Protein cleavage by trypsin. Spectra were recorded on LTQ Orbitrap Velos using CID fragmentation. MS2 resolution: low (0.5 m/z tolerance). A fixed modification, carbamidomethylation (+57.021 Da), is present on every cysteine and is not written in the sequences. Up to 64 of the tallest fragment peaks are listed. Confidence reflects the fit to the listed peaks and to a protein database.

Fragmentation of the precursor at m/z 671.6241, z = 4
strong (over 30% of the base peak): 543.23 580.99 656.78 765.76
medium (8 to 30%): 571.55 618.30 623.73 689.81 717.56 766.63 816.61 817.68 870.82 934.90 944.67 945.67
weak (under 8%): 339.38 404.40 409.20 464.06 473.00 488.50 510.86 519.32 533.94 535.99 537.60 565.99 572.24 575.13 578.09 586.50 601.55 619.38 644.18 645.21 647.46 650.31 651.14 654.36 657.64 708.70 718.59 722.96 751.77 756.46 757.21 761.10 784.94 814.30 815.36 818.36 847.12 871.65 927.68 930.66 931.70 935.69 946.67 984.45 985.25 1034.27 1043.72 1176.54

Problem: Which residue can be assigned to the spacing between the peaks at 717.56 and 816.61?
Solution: The difference is 99.05, which corresponds to valine (V), residue mass 99.07.

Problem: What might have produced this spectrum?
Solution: {"HTLEIIHLLTDENPLQVVVDAVSK": "confident"}

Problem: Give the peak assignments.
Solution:
519.32  y5+
543.23  b14+++
580.99  b15+++
618.30  y6+
619.38  y6+ M+1
623.73  b16+++
656.78  b17+++
689.81  b18+++
708.70  b12++
717.56  y7+
718.59  y7+ M+1
765.76  b13++
814.30  b14++
816.61  y8+
817.68  y8+ M+1
870.82  b15++
927.68  y9-NH3+
934.90  b16++
944.67  y9+
945.67  y9+ M+1

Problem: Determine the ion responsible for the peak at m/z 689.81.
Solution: m/z 689.81 is labelled b18+++, which refers to the first 18 residues (HTLEIIHLLTDENPLQVV), charge 3+.

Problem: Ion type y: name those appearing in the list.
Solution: y5, y6, y7, y8 and y9.